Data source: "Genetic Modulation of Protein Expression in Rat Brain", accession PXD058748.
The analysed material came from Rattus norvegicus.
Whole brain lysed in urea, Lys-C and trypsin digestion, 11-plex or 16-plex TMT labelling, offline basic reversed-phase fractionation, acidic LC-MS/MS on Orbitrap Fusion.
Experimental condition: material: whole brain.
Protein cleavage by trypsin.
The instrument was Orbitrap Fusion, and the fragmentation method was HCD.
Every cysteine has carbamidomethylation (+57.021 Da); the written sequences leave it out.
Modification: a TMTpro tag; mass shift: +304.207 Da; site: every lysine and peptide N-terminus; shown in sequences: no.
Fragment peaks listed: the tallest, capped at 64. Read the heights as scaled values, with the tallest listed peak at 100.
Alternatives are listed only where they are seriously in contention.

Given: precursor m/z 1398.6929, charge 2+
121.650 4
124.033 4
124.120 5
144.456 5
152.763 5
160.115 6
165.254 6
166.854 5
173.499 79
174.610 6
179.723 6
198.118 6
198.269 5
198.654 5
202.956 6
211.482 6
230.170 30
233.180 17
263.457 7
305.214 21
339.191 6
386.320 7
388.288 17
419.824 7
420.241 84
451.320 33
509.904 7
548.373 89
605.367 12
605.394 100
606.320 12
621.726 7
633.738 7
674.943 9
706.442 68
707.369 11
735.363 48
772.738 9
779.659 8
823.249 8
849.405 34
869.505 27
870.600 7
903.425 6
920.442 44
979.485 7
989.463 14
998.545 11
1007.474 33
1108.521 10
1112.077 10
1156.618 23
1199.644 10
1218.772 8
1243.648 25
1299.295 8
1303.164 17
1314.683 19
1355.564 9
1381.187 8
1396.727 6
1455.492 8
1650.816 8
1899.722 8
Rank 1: DWENASTTSSVASGTEYTGPK
Confidence: 0.99
PTMs: only the fixed ones | Chemical formula: C108[13C]14H188N26[15N]4O44 | Mass error: -1.2 ppm | Explained intensity: 62% | Bonds covered: 16 of 20 | Protein match: Calmodulin-regulated spectrin-associated protein 2 (Camsap2, D4AEC2) | Neutral mass: 2795.371 Da
Peak annotations: y1 451.320; y2 548.373; y3 605.394; y4 706.442; y5 869.505; y6 998.545; y8 1156.618; y9 1243.648; y10 1314.683; b1 420.241; b2 606.320; b3 735.363; b4 849.405; b5 920.442; b6 1007.474; b7 1108.521; y11-NH3 1396.727; b6-H2O 989.463; a6 979.485; cleaved tag 305.214